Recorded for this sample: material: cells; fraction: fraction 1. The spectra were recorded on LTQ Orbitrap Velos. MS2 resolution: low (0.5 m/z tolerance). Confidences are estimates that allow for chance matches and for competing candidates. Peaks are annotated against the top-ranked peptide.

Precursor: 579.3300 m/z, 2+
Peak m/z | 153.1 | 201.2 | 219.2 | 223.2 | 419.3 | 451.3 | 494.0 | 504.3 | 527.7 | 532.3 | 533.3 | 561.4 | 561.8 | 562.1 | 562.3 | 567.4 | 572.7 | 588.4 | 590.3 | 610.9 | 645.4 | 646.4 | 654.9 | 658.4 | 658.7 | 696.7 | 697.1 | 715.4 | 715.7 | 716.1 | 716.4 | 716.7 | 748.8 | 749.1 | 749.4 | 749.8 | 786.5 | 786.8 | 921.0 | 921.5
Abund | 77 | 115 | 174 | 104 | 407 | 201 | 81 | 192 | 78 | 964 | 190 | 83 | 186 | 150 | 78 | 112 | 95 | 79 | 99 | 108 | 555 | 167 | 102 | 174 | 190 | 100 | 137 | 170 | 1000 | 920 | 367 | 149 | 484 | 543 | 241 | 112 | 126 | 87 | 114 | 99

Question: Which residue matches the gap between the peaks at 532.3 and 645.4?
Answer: The gap comes to 113.1. The residue that fits is leucine or isoleucine (L/I), residue mass 113.1.

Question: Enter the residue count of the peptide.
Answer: A total of 8 residues.

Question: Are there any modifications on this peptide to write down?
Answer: Yes, the peptide has an iTRAQ 8-plex tag on the N-terminus and oxidation on P6.

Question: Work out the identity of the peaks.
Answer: 219.2 -> y2 +EA | 419.3 -> y4 +SP[+15.9949] | 532.3 -> y5 +L | 645.4 -> y6 +L | 716.4 -> y7 +A | 201.2 -> y2-H2O | 533.3 -> y5 isotope | 646.4 -> y6 isotope

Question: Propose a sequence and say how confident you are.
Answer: [+304.2054]-HALLSP[+15.9949]EA - 90%

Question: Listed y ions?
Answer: y2, y4, y5, y6 and y7.

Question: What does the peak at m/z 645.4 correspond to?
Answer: m/z 645.4 is identified as y6, representing the last 6 residues (LLSPEA), charge 1+.